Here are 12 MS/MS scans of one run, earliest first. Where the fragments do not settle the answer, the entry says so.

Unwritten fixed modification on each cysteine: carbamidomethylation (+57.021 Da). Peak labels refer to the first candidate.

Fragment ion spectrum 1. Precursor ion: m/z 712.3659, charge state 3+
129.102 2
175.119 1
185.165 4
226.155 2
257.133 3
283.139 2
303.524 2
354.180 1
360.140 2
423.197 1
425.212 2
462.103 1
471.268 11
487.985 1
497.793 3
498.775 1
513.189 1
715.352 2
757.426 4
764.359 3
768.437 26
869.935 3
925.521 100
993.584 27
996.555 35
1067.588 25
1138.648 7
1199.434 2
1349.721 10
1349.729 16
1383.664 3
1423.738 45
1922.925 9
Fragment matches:
y1 175.119
a2 185.165
internal KP 226.155
internal PNA 283.139
internal PNAA 354.180
internal PNAAA 425.212
y5 471.268
y11(2+) 498.775
y8 757.426
y10 925.521
y11 996.555
y12 1067.588
y13 1138.648
y15 1349.729
y22 1922.925
Hits:
1) LVGGAASDDPNAAAPASAKPAAGR: 0.90
Precursor mass error: -0.4 ppm | Backbone bonds with an ion: 9 of 23 | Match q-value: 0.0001 | Protein match: ABC transporter, multidrug resistance associated protein (CHLRE_03g174050v5, A0A2K3DX98)

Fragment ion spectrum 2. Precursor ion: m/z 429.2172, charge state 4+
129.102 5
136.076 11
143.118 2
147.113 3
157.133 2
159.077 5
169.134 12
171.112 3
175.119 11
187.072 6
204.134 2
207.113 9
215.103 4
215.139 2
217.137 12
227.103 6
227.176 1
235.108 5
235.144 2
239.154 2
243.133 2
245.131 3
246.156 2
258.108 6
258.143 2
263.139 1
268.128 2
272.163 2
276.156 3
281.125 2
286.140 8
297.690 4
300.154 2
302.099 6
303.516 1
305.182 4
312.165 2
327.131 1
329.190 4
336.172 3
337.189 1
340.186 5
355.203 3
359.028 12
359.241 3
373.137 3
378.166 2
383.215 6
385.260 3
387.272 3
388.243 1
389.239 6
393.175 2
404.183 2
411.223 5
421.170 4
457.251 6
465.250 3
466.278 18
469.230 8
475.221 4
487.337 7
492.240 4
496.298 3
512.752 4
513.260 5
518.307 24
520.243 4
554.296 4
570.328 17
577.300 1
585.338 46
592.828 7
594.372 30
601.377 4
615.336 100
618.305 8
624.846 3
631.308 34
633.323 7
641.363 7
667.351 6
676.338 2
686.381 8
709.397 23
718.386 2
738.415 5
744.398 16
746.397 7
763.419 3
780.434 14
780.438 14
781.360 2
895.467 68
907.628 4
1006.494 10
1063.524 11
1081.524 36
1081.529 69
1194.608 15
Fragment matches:
Y immonium 136.076
y1 175.119
a2 207.113
b2 235.108
internal VDA 286.140
y4(2+) 297.690
internal DAL 300.154
internal GED 302.099
y5(2+) 355.203
internal GEDA 373.137
internal YVD 378.166
y3 466.278
y8(2+) 512.752
b5 520.243
y4 594.372
b6 633.323
y5 709.397
y6-17 763.419
y6 780.438
y7 895.467
y8-18 1006.494
y9-18 1063.524
y9 1081.529
y10 1194.608
Hits:
1) AYVDALGEDADKYKR: 0.99
Precursor mass error: +1.6 ppm | Backbone bonds with an ion: 10 of 14 | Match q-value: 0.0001 | Protein match: Uncharacterized protein (CHLRE_13g562850v5, A8HR79)

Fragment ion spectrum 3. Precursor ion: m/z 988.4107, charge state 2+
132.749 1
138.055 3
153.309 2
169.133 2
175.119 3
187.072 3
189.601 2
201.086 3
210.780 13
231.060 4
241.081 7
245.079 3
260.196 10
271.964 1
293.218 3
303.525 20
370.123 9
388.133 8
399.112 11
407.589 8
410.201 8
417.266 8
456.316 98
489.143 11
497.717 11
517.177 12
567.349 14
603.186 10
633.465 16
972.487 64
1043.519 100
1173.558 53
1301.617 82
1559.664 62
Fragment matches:
b2 187.072
internal EA 201.086
internal DD 231.060
y2 260.196
internal EEE-18 370.123
internal EEE 388.133
b4-18 399.112
y4 456.316
internal DDEE 489.143
internal EEEE 517.177
y5-18 567.349
y8 972.487
y9 1043.519
y11 1301.617
Hits:
1) ADDDEEEEAEEEEPVIK: 0.90
Precursor mass error: +0.1 ppm | Backbone bonds with an ion: 6 of 16 | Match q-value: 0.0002 | Protein match: RRM domain-containing protein (CHLRE_06g275100v5, A0A2K3DNK6)

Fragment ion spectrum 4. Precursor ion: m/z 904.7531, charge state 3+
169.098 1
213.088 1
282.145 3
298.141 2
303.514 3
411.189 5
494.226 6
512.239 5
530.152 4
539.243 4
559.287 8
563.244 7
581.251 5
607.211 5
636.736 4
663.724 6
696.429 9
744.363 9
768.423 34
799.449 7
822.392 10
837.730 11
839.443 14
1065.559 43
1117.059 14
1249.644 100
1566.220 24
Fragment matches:
internal PA 169.098
b3 282.145
internal PAE 298.141
b4 411.189
b5-18 494.226
b5 512.239
y8 768.423
y11 1065.559
y13 1249.644
Hits:
1) (-17.03)-QGLETSASGSSSAETSPSPAEPTAAPSPK: 0.60

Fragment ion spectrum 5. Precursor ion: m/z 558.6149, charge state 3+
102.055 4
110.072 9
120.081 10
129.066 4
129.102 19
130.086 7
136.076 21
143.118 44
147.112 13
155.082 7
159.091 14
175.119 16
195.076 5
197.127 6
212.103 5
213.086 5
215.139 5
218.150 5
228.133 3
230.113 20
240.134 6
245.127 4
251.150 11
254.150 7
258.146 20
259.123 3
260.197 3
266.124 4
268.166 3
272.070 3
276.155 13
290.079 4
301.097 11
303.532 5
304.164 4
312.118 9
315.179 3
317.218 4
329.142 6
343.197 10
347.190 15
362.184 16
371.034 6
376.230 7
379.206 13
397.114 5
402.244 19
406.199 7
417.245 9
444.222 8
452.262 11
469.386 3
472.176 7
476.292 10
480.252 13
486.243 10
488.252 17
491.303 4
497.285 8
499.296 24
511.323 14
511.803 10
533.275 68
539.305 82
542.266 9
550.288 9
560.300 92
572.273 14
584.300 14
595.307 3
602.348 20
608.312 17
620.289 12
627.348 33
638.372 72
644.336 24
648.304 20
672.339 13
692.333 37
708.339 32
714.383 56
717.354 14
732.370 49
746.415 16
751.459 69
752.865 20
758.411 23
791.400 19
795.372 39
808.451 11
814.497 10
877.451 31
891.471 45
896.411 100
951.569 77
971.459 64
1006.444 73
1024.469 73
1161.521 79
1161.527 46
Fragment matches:
E immonium 102.055
H immonium 110.072
F immonium 120.081
y1-18 129.102
y1-17 130.086
a2 143.118
y1 147.112
W immonium 159.091
b3-18 254.150
y2-18 258.146
y2 276.155
internal TQL 343.197
y3 347.190
internal QLH 379.206
internal TQLH 480.252
y4 533.275
y9-18(2+) 572.273
y5 648.304
y6 795.372
y7 896.411
y8-18 1006.444
y8 1024.469
y9 1161.527
Hits:
1) AVTQLHQTFDWAEK: 0.99
Precursor mass error: +1.2 ppm | Backbone bonds with an ion: 9 of 13 | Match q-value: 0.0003 | Protein match: AAA+ ATPase domain-containing protein (CHLRE_03g144967v5, A0A2K3DV76)

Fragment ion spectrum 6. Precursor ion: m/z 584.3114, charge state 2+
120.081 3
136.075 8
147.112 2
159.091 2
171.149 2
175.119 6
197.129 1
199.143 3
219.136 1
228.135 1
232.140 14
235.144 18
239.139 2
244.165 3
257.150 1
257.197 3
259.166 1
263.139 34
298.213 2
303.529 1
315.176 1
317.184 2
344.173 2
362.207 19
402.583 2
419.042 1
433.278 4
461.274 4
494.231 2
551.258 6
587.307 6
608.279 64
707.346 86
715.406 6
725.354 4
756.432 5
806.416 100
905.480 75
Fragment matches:
F immonium 120.081
Y immonium 136.075
internal VV-28 171.149
y1 175.119
internal VV 199.143
y2 232.140
a2 235.144
b2 263.139
internal VVV 298.213
b3 362.207
a4 433.278
b4 461.274
y4 494.231
y5 551.258
y6 608.279
y7 707.346
y8 806.416
y9 905.480
Hits:
1) VYVVVGGFDGR: 0.99
Precursor mass error: -0.1 ppm | Backbone bonds with an ion: 8 of 10 | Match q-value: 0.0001

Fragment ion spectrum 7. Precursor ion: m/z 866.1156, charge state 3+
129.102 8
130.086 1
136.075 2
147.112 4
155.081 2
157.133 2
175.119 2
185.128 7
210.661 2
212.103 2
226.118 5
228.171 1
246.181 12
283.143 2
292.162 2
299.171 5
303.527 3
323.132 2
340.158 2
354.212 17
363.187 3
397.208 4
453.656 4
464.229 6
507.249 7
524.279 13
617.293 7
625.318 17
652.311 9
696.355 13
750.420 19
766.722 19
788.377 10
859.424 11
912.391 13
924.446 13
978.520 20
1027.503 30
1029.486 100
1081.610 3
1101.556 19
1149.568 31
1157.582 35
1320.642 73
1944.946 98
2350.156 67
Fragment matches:
y1-18 129.102
y1-17 130.086
Y immonium 136.075
y1 147.112
internal PG 155.081
a2 157.133
b2 185.128
internal NP 212.103
internal PGA 226.118
y2-18 228.171
y2 246.181
b3 299.171
internal ANPG 340.158
internal PGAK 354.212
internal PGIE 397.208
b6 524.279
y5 625.318
y11-17(2+) 652.311
y6 696.355
y21(3+) 766.722
y16(2+) 924.446
y9 1029.486
y10 1157.582
y11 1320.642
y17 1944.946
Hits:
1) LANPGAKPGIEVEYKGFEATYDVK: 0.99
Precursor mass error: +1.1 ppm | Backbone bonds with an ion: 12 of 23 | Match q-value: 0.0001

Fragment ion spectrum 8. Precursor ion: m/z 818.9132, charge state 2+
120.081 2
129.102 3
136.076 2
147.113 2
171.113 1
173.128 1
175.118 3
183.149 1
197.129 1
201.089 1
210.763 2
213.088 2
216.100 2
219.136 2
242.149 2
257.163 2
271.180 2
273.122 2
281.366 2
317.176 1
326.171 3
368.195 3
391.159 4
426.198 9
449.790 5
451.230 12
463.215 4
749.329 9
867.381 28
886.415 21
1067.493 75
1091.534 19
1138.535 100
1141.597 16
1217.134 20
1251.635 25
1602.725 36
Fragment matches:
F immonium 120.081
b2 171.113
y1 175.118
internal QI 242.149
b4-18 368.195
y3 451.230
y7 867.381
y9 1067.493
y10 1138.535
y11 1251.635
Hits:
1) IGSQIASLAETDFER: 0.99
Precursor mass error: +0.9 ppm | Backbone bonds with an ion: 7 of 14 | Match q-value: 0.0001 | Protein match: Uncharacterized protein (CHLRE_10g443350v5, A0A2K3DAN2)

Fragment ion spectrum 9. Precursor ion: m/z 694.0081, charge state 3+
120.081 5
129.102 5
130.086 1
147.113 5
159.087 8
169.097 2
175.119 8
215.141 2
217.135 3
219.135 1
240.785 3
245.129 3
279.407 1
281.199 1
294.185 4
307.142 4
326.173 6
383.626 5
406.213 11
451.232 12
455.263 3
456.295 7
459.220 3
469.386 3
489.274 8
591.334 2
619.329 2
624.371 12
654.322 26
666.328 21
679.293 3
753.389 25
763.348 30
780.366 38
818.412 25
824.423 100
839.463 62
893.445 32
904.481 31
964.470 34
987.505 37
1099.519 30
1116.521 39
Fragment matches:
F immonium 120.081
y1 175.119
y3 451.232
b6 654.322
y5 666.328
b7 753.389
y6-17 763.348
y6 780.366
b8 824.423
y7 893.445
y8 964.470
b9 987.505
b10-17 1099.519
b10 1116.521
Hits:
1) GLRPDDVAYEALNNTFER: 0.99
Precursor mass error: +0.2 ppm | Backbone bonds with an ion: 10 of 17 | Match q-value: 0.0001 | Protein match: Uncharacterized protein (CHLRE_12g513500v5, A0A2K3D3K4)

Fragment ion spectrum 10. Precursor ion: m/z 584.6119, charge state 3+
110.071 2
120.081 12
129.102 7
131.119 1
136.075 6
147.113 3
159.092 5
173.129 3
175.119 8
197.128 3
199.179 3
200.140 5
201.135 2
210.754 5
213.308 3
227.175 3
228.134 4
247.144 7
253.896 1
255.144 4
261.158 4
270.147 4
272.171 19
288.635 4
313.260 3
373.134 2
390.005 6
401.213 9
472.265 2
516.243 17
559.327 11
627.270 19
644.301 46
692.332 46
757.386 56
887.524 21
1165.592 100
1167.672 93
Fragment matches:
F immonium 120.081
y1 175.119
y2-17 255.144
y2 272.171
internal QDE 373.134
y3 401.213
y4 516.243
y5-17 627.270
y5 644.301
y6 757.386
Hits:
1) SDFFGEQALLQDEPR: 0.90
Precursor mass error: -1.3 ppm | Backbone bonds with an ion: 6 of 14 | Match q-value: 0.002 | Protein match: cGMP-dependent protein kinase (CHLRE_12g493250v5, A8JDQ7)

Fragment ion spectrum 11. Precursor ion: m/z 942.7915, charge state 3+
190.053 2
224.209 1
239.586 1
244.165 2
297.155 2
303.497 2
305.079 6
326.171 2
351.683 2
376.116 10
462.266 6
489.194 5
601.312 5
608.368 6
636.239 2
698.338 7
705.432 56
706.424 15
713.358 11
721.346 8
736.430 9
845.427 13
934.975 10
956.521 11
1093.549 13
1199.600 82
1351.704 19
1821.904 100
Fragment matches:
b1 190.053
internal AQP 297.155
b2 305.079
internal PDL 326.171
b3 376.116
b4 489.194
y12 1199.600
Hits:
1) (+42.01)-M(+15.99)DALSAAQPDLTGVQAPGSLGDQEGLAR: 0.60

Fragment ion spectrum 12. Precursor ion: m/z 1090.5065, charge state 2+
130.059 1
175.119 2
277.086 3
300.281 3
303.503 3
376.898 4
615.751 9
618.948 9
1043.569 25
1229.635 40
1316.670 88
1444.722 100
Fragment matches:
y1 175.119
internal M(+15.99)E 277.086
y9 1043.569
y11 1229.635
y12 1316.670
y13 1444.722
Hits:
1) DAM(+15.99)ETTAQSGEAELAEELLR: 0.90
Precursor mass error: +1.6 ppm | Backbone bonds with an ion: 5 of 19 | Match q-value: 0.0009 | Protein match: Clathrin heavy chain (CHLRE_02g101400v5, A0A2K3E2B8)

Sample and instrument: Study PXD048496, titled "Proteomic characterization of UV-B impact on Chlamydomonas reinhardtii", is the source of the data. The sample was taken from Chlamydomonas reinhardtii. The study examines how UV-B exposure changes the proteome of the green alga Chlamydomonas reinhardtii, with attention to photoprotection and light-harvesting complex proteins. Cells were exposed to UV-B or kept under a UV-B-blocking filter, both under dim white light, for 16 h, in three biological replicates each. Cells disrupted with glass beads; membrane-enriched pellet solubilized in SDS/Laemmli, stacked in NuPAGE gel, in-gel trypsin digestion; nanoLC-MS/MS on a C18 column with 120-min gradient, Q Exactive HF, label-free. The proteins underwent trypsin digestion. These spectra were measured on Q Exactive HF.